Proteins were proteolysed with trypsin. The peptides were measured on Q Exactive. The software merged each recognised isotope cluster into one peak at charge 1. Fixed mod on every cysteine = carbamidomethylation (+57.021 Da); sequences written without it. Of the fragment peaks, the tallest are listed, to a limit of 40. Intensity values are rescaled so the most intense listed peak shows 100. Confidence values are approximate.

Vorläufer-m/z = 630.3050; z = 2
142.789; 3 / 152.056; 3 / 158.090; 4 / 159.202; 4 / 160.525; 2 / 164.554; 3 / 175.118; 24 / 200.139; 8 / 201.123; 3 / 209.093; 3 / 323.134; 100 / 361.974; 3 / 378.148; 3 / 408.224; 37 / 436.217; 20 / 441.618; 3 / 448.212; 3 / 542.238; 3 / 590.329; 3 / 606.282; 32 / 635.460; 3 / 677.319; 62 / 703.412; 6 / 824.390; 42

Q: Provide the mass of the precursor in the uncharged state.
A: Using (m/z − 1.00728) × 2, the mass is 1258.595 Da.

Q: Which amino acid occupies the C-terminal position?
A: R, that is, arginine.

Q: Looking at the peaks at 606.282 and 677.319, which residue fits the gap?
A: The gap equals 71.037 and corresponds to alanine (A), which has a residue mass of 71.037.

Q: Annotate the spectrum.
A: 175.118 (y1), 448.212 (y4), 606.282 (y6), 677.319 (y7), 824.390 (y8), 209.093 (b2), 323.134 (b3), 436.217 (b4), 158.090 (y1-NH3), 408.224 (a4)

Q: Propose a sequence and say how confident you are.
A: (pyro)-QPNLFASASADR
Confidence: almost certain, 99%
Also possible: none found